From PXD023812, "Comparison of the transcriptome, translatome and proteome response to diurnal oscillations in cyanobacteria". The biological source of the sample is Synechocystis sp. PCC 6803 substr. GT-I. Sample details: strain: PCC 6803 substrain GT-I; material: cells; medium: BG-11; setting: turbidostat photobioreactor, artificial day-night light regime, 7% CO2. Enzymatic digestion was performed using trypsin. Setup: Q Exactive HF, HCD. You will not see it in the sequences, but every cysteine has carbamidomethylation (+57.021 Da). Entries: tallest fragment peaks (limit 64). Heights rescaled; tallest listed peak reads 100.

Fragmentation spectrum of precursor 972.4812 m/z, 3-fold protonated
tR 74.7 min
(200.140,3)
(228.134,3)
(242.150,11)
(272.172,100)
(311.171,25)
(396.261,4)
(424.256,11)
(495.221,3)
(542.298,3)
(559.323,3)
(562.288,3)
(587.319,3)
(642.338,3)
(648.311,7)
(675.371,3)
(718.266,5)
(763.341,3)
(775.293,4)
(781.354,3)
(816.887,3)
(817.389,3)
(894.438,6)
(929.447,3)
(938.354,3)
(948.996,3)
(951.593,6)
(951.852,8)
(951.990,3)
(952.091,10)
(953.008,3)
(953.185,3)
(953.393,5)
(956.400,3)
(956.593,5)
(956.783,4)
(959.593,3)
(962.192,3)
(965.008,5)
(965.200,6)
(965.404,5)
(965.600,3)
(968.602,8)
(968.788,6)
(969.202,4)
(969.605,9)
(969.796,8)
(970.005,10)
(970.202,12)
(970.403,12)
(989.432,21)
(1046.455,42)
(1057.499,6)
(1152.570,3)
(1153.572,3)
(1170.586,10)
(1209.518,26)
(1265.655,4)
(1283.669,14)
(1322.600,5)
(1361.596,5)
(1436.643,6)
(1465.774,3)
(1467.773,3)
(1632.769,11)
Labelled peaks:
272.172 y2
648.311 y5
763.341 y6
989.432 y8
495.221 y8^2
1046.455 y9
1209.518 y10
1322.600 y11
1436.643 y12
1632.769 y14
816.887 y14^2
242.150 b2
781.354 b7
894.438 b8
1057.499 b9
1170.586 b10
1283.669 b11
1152.570 b10-H2O
1265.655 b11-H2O
200.140 internal NL-CO
228.134 internal NL
311.171 internal PVN
424.256 internal LPVN
587.319 internal PVNLY
718.266 internal PEDNFD
817.389 y14^2+i
1153.572 b10-H2O+i
Best hit: LQYGFN(deam)GIYLLPVNLYGPEDNFDPR
Match probability: 90%
Close rivals: nothing close
Modified residues: deamidation on N6 | Molecular formula: C137H195N31O40 | Theoretical neutral mass: 2914.4178 Da | Error: +1.4 ppm | Cleavages seen: 14 of 24 | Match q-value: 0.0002 | Source protein: GDP-L-fucose synthase (fcl, P72585) | Position in protein: 155-179 | Taxon: Synechocystis sp. | Precursor neutral mass: 2914.422 Da | Order not fixed by the main ion series: L1-Q2, Y3-G7, P12-V13, P18-E19, N21-D23, P24-R25